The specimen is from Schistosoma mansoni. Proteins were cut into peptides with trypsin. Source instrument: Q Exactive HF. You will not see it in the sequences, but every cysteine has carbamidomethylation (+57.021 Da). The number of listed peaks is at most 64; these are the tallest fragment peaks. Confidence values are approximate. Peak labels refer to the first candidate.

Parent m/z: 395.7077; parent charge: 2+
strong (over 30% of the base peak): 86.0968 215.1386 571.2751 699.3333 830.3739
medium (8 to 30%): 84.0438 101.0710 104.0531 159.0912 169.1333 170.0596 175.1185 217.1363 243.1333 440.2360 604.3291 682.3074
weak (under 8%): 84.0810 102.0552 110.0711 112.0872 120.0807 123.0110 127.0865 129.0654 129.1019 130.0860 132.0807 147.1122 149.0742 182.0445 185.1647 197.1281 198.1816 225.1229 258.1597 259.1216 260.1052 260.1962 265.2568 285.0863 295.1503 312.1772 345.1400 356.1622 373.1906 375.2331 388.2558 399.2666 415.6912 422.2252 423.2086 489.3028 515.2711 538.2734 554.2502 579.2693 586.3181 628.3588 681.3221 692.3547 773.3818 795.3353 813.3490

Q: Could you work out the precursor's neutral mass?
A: Neutral mass = 2 × (m/z − 1.00728) = 789.401 Da.

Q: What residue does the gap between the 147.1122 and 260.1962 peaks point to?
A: That is a gap of 113.0840, so it matches leucine or isoleucine (L/I) (residue mass 113.0841).

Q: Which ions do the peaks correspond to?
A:
y1 +K: 147.1122
y2 +L: 260.1962
y4 +GA: 388.2558
y5 +T: 489.3028
y6 +D: 604.3291
y1-H2O: 129.1019
y1-NH3: 130.0860
y6-H2O: 586.3181
int DTGA: 345.1400
immonium K-NH3: 84.0810
immonium L/I: 86.0968
immonium W: 159.0912

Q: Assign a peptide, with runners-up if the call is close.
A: WDTGALK (near certain, 99%)
Likely co-fragmented peptide: IELMQMQHR/3 at m/z 395.87, with y1 175.1185, b2 243.1333, y2 312.1772, y3 440.2360, y4 571.2751, y5 699.3333, y6 830.3739